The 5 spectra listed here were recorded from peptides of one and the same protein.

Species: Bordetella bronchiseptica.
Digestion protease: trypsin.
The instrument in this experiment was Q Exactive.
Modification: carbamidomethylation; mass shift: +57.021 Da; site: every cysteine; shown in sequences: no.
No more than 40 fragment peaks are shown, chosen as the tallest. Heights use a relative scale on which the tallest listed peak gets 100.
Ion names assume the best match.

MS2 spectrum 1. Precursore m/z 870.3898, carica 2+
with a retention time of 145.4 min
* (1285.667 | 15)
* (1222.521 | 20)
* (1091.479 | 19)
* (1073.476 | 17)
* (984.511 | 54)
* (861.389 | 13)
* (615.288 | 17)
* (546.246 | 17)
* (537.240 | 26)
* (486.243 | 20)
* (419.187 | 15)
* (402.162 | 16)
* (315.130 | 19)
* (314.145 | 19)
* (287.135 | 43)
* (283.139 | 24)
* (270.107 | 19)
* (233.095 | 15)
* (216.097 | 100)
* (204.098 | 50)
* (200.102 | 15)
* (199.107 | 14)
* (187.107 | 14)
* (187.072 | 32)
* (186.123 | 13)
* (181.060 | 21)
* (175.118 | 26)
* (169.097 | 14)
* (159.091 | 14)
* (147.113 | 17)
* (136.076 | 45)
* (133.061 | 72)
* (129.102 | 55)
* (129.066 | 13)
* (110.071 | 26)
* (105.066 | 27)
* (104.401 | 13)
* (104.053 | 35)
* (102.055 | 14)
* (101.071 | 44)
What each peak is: 133.061 (y1 +N); 204.098 (y2 +A); 419.187 (y4 +SQ); 486.243 (b4); 615.288 (b5 +E); 861.389 (b7 +M[+15.9949]V); 1091.479 (b9 +ET); 546.246 (b9 2+); 1222.521 (b10 +M); 187.072 (y2-NH3); 314.145 (y3-H2O); 315.130 (y3-NH3); 402.162 (y4-NH3); 283.139 (b3-NH3); 1073.476 (b9-H2O); 537.240 (b9-H2O 2+); 169.097 (VS-H2O internal); 186.123 (GK internal); 187.107 (VS internal); 200.102 (QA internal); 216.097 (SQ internal); 233.095 (TM internal); 287.135 (SQA internal); 101.071 (Imm-Q); 102.055 (Imm-E); 104.053 (Imm-M); 159.091 (Imm-W)
Suggested sequence: NGKWEM[+15.9949]VETMVSQAN
Est. probability: 99%

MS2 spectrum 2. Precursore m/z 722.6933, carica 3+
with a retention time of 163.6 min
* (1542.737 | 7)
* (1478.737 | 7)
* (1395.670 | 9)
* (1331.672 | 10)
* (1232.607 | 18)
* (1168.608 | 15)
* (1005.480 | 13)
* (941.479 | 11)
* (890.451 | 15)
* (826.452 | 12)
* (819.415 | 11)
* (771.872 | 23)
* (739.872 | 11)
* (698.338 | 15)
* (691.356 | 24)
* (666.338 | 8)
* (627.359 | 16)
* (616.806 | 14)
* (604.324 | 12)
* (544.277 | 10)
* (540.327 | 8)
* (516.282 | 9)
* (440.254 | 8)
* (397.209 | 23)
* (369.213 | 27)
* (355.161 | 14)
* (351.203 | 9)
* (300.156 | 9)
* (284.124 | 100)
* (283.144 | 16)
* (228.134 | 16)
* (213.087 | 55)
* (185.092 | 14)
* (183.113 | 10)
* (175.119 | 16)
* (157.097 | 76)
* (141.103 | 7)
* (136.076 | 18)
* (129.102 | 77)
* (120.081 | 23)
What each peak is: 175.119 (y1 +R); 604.324 (y5); 691.356 (y6 +S); 819.415 (y7 +Q); 890.451 (y8 +A); 1005.480 (y9 +D); 1232.607 (y12 +GGL); 616.806 (y12 2+); 1395.670 (y13 +Y); 698.338 (y13 2+); 1542.737 (y14 +F); 771.872 (y14 2+); 157.097 (b2 +GV); 228.134 (b3 +A); 540.327 (y5-CH4SO); 627.359 (y6-CH4SO); 826.452 (y8-CH4SO); 941.479 (y9-CH4SO); 1168.608 (y12-CH4SO); 1331.672 (y13-CH4SO); 666.338 (y13-CH4SO 2+); 1478.737 (y14-CH4SO); 739.872 (y14-CH4SO 2+); 129.102 (a2); 185.092 (PD-CO internal); 213.087 (PD internal); 284.124 (APD internal); 300.156 (DAI internal); 355.161 (APDA internal); 397.209 (PDAI internal); 544.277 (PDAIF internal); 120.081 (Imm-F); 136.076 (Imm-Y)
Suggested sequence: GVAPDAIFYGGLDAQSGPM[+15.9949]KR
Est. probability: 99%

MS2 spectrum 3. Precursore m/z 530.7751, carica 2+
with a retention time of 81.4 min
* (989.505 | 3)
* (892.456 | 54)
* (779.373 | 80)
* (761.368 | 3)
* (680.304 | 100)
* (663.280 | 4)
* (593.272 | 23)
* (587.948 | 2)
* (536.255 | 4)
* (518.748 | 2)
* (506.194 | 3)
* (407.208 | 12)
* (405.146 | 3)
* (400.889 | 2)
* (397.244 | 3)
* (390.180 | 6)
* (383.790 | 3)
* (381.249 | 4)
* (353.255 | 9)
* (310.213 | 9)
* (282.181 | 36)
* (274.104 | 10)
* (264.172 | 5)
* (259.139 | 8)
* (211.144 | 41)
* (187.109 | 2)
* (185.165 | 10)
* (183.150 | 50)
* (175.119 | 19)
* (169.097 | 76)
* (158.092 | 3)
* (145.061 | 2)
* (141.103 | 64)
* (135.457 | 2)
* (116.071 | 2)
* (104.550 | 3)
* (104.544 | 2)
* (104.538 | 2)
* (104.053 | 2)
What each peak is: 175.119 (y1 +R); 407.208 (y3 +MT); 536.255 (y4 +E); 593.272 (y5 +G); 680.304 (y6 +S); 779.373 (y7 +V); 892.456 (y8 +L); 989.505 (y9 +P); 169.097 (b2 +AP); 282.181 (b3 +L); 381.249 (b4 +V); 158.092 (y1-NH3); 259.139 (y2-NH3); 390.180 (y3-NH3); 663.280 (y6-NH3); 761.368 (y7-H2O); 264.172 (b3-H2O); 141.103 (a2); 353.255 (a4); 145.061 (SG internal); 183.150 (PL-CO internal); 187.109 (VS internal); 211.144 (PL internal); 274.104 (SGE internal); 310.213 (PLV internal); 397.244 (PLVS internal); 405.146 (SGEM internal); 104.053 (Imm-M)
Suggested sequence: APLVSGEMTR
Est. probability: 99%

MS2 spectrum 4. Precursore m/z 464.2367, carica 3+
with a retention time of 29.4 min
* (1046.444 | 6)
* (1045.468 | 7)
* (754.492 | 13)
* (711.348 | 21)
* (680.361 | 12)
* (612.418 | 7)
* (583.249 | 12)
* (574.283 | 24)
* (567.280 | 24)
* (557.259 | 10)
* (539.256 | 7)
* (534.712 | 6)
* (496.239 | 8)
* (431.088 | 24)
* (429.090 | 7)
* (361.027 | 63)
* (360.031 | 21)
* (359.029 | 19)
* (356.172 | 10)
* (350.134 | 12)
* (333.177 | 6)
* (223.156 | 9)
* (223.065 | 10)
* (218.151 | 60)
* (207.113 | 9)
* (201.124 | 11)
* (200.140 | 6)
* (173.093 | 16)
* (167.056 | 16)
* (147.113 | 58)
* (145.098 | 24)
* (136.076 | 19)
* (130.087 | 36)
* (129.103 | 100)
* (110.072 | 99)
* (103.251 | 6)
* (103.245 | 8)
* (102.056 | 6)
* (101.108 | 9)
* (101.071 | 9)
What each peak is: 147.113 (y1 +K); 218.151 (y2 +A); 333.177 (y3 +D); 496.239 (y4 +Y); 567.280 (y5 +A); 680.361 (y6 +I); 574.283 (b6); 711.348 (b7 +H); 356.172 (b7 2+); 129.103 (y1-H2O); 130.087 (y1-NH3); 200.140 (y2-H2O); 201.124 (y2-NH3); 557.259 (b6-NH3); 101.108 (a1); 145.098 (AT-CO internal); 173.093 (AT internal); 350.134 (AYD internal); 102.056 (Imm-E); 110.072 (Imm-H); 136.076 (Imm-Y)
Suggested sequence: KGATSEHIAYDAK
Est. probability: 99%

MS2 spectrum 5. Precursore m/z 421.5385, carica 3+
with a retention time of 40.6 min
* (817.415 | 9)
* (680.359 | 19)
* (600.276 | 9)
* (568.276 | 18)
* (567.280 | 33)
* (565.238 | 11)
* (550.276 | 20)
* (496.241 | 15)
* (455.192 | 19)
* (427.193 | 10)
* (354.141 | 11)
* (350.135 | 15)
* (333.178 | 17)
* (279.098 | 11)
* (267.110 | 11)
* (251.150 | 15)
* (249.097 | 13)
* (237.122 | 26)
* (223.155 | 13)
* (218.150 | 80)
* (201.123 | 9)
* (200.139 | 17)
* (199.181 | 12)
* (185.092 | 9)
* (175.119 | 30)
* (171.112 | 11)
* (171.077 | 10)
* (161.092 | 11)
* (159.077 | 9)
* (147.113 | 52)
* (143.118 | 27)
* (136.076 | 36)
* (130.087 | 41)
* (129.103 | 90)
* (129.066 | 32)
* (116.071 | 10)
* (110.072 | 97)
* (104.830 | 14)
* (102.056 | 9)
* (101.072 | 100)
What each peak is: 147.113 (y1 +K); 218.150 (y2 +A); 333.178 (y3 +D); 496.241 (y4 +Y); 567.280 (y5 +A); 680.359 (y6 +I); 817.415 (y7 +H); 129.066 (b2 +GA); 129.103 (y1-H2O); 130.087 (y1-NH3); 200.139 (y2-H2O); 201.123 (y2-NH3); 565.238 (b6-H2O); 101.072 (a2); 223.155 (HI-CO internal); 249.097 (EH-H2O internal); 251.150 (HI internal); 267.110 (EH internal); 279.098 (YD internal); 350.135 (AYD internal); 354.141 (SEH internal); 455.192 (TSEH internal); 102.056 (Imm-E); 110.072 (Imm-H); 136.076 (Imm-Y)
Suggested sequence: GATSEHIAYDAK
Est. probability: 99%

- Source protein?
  Receptor family ligand-binding protein (L490_1822, A0ABR4RCL6).

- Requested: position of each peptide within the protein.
  GVAPDAIFYGGLDAQSGPMKR (250-270), APLVSGEMTR (279-288), KGATSEHIAYDAK (372-384), GATSEHIAYDAK (373-384), NGKWEMVETMVSQAN (399-413).

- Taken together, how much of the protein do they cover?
  Of the 413 residues in the protein, the peptides cover 59, or 14%.